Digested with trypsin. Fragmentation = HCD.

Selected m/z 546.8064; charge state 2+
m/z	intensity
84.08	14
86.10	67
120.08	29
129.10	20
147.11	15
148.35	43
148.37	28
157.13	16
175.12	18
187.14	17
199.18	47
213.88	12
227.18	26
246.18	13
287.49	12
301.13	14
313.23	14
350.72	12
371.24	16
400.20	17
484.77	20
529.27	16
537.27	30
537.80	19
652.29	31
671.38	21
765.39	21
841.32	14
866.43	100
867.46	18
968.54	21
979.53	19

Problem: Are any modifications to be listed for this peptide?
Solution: Negative.

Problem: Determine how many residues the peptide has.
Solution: 10 amino acid residues.

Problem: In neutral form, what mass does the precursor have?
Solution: 1091.598 Da = 2 × (m/z − 1.00728).

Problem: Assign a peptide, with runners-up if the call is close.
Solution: ILTIDFGGTR
How sure: very strong, 99%

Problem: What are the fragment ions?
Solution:
86.10	imm L/I
120.08	imm F
175.12	y1
199.18	a2
227.18	b2
537.27	y5
537.80	precursor-H2O++
652.29	y6
765.39	y7
866.43	y8
979.53	y9